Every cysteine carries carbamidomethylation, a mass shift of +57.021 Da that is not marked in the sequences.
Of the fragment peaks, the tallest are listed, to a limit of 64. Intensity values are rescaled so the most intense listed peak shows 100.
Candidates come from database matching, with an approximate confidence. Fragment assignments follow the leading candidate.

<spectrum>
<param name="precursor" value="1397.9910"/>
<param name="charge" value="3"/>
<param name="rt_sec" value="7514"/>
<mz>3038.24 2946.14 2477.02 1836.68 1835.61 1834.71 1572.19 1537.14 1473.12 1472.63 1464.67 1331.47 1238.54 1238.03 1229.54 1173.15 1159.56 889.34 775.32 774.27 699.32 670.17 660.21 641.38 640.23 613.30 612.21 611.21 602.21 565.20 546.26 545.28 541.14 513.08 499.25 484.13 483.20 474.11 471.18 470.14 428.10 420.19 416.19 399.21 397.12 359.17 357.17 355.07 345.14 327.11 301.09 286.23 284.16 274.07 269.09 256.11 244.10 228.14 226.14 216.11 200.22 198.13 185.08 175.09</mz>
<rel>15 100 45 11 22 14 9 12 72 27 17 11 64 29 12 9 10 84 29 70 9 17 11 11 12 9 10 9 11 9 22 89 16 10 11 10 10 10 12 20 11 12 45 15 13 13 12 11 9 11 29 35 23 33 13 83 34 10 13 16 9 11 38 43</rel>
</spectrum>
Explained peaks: 175.09 [y1], 416.19 [y3], 545.28 [y4], 660.21 [y5], 774.27 [y6], 889.34 [y7], 1834.71 [y17], 1238.54 [y23++], 1472.63 [y27++], 1572.19 [y29++], 274.07 [b3], 399.21 [y3-NH3], 256.11 [b3-H2O], 483.20 [b5-H2O], 484.13 [b5-NH3], 612.21 [b6-H2O], 670.17 [b7-NH3], 359.17 [a4], 602.21 [a6], 1331.47 [y25++ or y12-NH3], 1537.14 [y28++ or b30-NH3++], 546.26 [y4 M+1], 775.32 [y6 M+1]
Leading candidate: DSAINEGFNTAKPWADAVISNRPFAGNTGSVDDNDEIQR
Match confidence: 0.90
Calculated mass: 4190.9530 Da | Intensity explained: 48% | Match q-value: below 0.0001 | Protein: Putative acyl-CoA thioester hydrolase YbhC (ybhC, P46130) | Stretches of unproven order: D1-A3, I4-T10, A11-K12, P13-D16, A17-R22, P23-D32, I37-Q38

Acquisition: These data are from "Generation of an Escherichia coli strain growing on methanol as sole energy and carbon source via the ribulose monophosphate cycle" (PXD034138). Biological source: Escherichia coli. Experimental condition: material: cells. Enzymatic digestion was performed using trypsin. Note that the instrument was Orbitrap Fusion Lumos. The fragment scans are low resolution (about ±0.5 m/z).